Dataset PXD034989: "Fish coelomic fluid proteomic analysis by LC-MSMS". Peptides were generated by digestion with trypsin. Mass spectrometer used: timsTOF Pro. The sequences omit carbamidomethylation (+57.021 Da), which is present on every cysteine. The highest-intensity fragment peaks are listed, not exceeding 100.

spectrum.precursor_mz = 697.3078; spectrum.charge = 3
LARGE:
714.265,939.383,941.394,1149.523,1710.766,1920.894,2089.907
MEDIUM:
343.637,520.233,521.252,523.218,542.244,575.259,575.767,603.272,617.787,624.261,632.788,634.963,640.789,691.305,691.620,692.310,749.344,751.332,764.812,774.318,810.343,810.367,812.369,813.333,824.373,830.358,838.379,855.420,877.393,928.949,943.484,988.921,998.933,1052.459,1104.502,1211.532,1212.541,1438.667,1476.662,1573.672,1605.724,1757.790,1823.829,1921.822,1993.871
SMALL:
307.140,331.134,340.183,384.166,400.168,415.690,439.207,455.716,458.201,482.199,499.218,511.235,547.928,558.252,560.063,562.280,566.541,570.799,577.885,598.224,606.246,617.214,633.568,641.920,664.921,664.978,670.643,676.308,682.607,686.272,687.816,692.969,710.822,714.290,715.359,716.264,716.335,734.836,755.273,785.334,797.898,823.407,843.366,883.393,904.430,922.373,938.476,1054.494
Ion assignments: 307.140 is y2; 523.218 is y4; 624.261 is y5; 810.343 is y6; 939.383 is y7; 1052.459 is y8; 1149.523 is y9; 575.259 is y9++; 1921.822 is y15; 714.265 is b6; 813.333 is b7; 941.394 is b8; 640.789 is b11++; 606.246 is y5-H2O; 922.373 is y7-NH3; 877.393 is b8-CH4SO; 883.393 is b15-H2O++; 686.272 is a6; 691.305 is precursor-H2O+++; 691.620 is precursor-NH3+++; 2089.907 is precursor; 340.183 is int(PIE)
Best candidate: PAM(+15.99)CTHVQPIEWTTDCK [0.99]
Monoisotopic mass: 2088.9067 Da
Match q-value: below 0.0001
Residues the ladder does not order: P1-A2, M3-H6, T14-D15, C16-K17